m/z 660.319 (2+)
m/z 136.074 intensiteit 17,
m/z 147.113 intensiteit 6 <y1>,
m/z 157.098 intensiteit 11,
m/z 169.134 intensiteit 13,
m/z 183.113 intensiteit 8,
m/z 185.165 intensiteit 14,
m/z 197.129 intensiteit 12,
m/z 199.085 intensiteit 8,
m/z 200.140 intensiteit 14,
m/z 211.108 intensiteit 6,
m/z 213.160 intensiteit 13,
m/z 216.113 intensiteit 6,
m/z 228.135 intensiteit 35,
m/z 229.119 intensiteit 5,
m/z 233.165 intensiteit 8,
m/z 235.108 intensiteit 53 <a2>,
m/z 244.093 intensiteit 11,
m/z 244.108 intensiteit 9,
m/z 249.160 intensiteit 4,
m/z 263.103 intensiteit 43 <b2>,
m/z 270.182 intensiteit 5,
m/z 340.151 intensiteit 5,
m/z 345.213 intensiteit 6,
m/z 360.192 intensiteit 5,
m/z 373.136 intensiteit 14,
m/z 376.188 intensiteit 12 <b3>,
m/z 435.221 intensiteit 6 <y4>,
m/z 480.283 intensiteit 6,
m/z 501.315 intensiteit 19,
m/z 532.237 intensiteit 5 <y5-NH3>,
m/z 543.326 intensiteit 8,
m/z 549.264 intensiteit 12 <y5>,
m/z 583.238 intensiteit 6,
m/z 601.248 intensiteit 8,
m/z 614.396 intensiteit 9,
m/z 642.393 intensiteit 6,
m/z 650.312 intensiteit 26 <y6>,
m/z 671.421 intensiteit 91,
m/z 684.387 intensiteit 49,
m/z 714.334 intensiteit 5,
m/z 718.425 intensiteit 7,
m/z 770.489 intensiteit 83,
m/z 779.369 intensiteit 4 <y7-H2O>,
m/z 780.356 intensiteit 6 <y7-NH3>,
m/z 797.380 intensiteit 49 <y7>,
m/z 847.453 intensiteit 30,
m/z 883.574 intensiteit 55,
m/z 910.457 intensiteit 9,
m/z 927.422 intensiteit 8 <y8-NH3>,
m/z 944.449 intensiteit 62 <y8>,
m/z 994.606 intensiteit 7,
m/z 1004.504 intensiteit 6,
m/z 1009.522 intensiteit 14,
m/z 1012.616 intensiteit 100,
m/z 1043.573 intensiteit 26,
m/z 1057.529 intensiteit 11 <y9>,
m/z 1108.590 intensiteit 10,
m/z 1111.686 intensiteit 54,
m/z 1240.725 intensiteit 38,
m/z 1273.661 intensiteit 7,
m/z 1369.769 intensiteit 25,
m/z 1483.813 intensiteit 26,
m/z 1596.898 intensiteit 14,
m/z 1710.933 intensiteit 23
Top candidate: DFIFFTNNSSK
Est. probability: 99%
Close rivals: -
Modified residues: none; Calculated monoisotopic mass: 1318.6194 Da; Bond coverage: 7 of 10; Precursor neutral mass: 1318.623 Da

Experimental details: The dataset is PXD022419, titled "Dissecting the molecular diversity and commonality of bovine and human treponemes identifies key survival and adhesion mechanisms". The sample: organism: Treponema phagedenis; material: cell pellet. The digesting enzyme was trypsin. Instrument: Q Exactive.